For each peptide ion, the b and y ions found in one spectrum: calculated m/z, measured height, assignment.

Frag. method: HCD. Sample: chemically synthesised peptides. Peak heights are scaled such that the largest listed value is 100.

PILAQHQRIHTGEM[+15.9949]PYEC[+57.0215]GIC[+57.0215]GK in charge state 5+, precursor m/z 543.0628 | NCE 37
[
494.604	100 (b13³⁺)
364.165	79 (y3)
543.616	40 (b14³⁺)
534.270	38 (y5)
211.144	38 (b2)
741.402	34 (b13²⁺)
694.301	33 (y6)
823.344	22 (y7)
204.134	22 (y2)
451.590	16 (b12³⁺)
814.920	14 (b14²⁺)
597.846	13 (b10²⁺)
147.113	11 (y1)
477.249	9 (y4)
324.228	9 (b3)
347.654	6 (y6²⁺)
676.881	5 (b12²⁺)
472.775	4 (b8²⁺)
398.900	4 (b10³⁺)
395.265	3 (b4)
432.583	3 (b11³⁺)
648.370	2 (b11²⁺)
1057.626	2 (b9)
523.324	2 (b5)
]

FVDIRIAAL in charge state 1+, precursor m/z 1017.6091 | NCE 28
[
656.445	100 (y6)
886.515	5 (b8)
631.356	4 (b5)
543.361	3 (y5)
744.440	2 (b6)
815.477	2 (b7)
362.171	2 (b3)
475.255	1 (b4)
771.472	1 (y7)
]

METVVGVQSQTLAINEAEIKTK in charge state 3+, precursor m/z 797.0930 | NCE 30
[
261.090	100 (b2)
915.502	79 (y17²⁺)
362.138	70 (b3)
1116.626	67 (y10)
932.505	66 (y8)
965.036	45 (y18²⁺)
1330.758	36 (y12)
1045.589	34 (y9)
461.206	33 (b4)
147.113	33 (y1)
376.255	24 (y3)
1014.570	23 (y19²⁺)
773.428	23 (y14²⁺)
1229.710	23 (y11)
489.340	20 (y4)
886.991	19 (y16²⁺)
837.457	17 (y15²⁺)
1545.848	16 (y14)
248.160	15 (y2)
689.419	15 (y6)
818.462	15 (y7)
]

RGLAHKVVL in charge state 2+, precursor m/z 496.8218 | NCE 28
[
381.740	100 (b7²⁺)
431.275	74 (b8²⁺)
332.206	38 (b6²⁺)
762.473	12 (b7)
663.405	12 (b6)
535.310	10 (b5)
231.170	9 (y2)
458.334	3 (y4)
398.251	2 (b4)
268.159	1 (b5²⁺)
132.102	1 (y1)
330.239	1 (y3)
]

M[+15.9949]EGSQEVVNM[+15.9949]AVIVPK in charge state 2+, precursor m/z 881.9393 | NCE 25
[
244.166	100 (y2)
343.234	47 (y3)
986.570	30 (y9)
887.502	25 (y8)
1519.713	20 (b14)
1085.639	18 (y10)
456.318	18 (y4)
1214.681	17 (y11)
277.085	15 (b2)
777.308	14 (b7)
1420.645	13 (b13)
678.240	12 (b6)
876.377	11 (b8)
1307.561	11 (b12)
421.139	9 (b4)
1342.740	8 (y12)
549.197	8 (b5)
334.107	7 (b3)
1486.793	7 (y14)
555.386	6 (y5)
1208.492	4 (b11)
1429.772	4 (y13)
773.459	4 (y7)
626.424	4 (y6)
147.113	3 (y1)
1137.455	2 (b10)
990.420	2 (b9)
743.900	1 (y14²⁺)
671.874	1 (y12²⁺)
715.390	1 (y13²⁺)
1615.836	1 (y15)
808.422	1 (y15²⁺)
]

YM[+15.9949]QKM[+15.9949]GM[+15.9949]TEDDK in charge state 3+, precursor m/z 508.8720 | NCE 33
[
262.140	100 (y2)
147.113	57 (y1)
607.257	28 (y5)
681.273	25 (y11²⁺)
543.726	24 (y9²⁺)
311.106	11 (b2)
377.167	11 (y3)
607.755	10 (y10²⁺)
811.314	9 (y7)
]

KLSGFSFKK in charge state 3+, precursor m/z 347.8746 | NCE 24
[
457.261	100 (y8²⁺)
400.719	99 (y7²⁺)
509.308	92 (y4)
386.240	53 (b4)
255.158	53 (y4²⁺)
422.276	48 (y3)
800.430	31 (y7)
275.208	29 (y2)
713.398	26 (y6)
533.308	19 (b5)
147.113	19 (y1)
357.203	16 (y6²⁺)
328.692	15 (y5²⁺)
448.255	12 (b8²⁺)
211.642	12 (y3²⁺)
656.377	8 (y5)
242.186	4 (b2)
620.340	4 (b6)
767.409	2 (b7)
310.674	2 (b6²⁺)
138.108	1 (y2²⁺)
]

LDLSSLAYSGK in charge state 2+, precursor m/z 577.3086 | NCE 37
[
291.166	100 (y3)
229.118	91 (b2)
812.415	72 (y8)
454.230	70 (y4)
525.267	59 (y5)
725.383	46 (y7)
204.134	33 (y2)
925.499	30 (y9)
638.351	24 (y6)
1040.526	21 (y10)
147.113	13 (y1)
342.202	8 (b3)
516.266	4 (b5)
429.234	3 (b4)
]

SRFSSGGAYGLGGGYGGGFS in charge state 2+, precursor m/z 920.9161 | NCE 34
[
970.438	100 (b10)
1083.522	96 (b11)
1254.586	88 (b14)
913.416	73 (b9)
750.353	65 (b8)
253.118	53 (y2)
1140.543	52 (b12)
1197.565	39 (b13)
1588.714	30 (b18)
1417.650	27 (b15)
679.316	23 (b7)
244.140	18 (b2)
1474.671	17 (b16)
424.183	17 (y5)
758.310	16 (y9)
622.294	15 (b6)
565.273	15 (b5)
587.246	14 (y6)
478.241	13 (b4)
644.267	13 (y7)
485.723	12 (b10²⁺)
1531.692	10 (b17)
701.289	10 (y8)
599.286	7 (b13²⁺)
310.140	7 (y3)
391.209	6 (b3)
542.265	6 (b11²⁺)
367.161	6 (y4)
928.416	6 (y11)
737.839	5 (b16²⁺)
106.050	3 (y1)
]

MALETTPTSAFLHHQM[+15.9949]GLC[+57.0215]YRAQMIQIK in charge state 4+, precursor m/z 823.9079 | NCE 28
[
882.775	100 (y22³⁺)
203.085	94 (b2)
316.169	45 (b3)
916.457	32 (y23³⁺)
147.113	27 (y1)
1015.498	23 (y16²⁺)
946.968	20 (y15²⁺)
850.424	19 (y21³⁺)
1323.659	18 (y22²⁺)
445.212	18 (b4)
950.140	17 (y24³⁺)
260.197	17 (y2)
878.439	16 (y14²⁺)
1072.040	14 (y17²⁺)
993.154	10 (y25³⁺)
677.334	9 (y16³⁺)
1145.574	9 (y18²⁺)
845.407	8 (b8)
1030.849	8 (y26³⁺)
935.435	7 (b17²⁺)
1224.609	7 (y20²⁺)
787.731	7 (y19³⁺)
816.741	7 (y20³⁺)
647.307	7 (b6)
1003.477	7 (b10)
821.385	6 (b21³⁺)
1049.506	6 (b27³⁺)
744.360	6 (b7)
388.255	5 (y3)
475.256	5 (y11³⁺)
]

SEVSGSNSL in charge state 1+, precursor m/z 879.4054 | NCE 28
[
547.236	100 (b6)
564.262	85 (y6)
748.311	49 (b8)
316.150	48 (b3)
217.082	48 (b2)
460.204	47 (b5)
663.331	45 (y7)
403.182	38 (b4)
477.230	27 (y5)
661.279	23 (b7)
333.177	19 (y3)
420.209	11 (y4)
219.134	10 (y2)
792.373	1 (y8)
]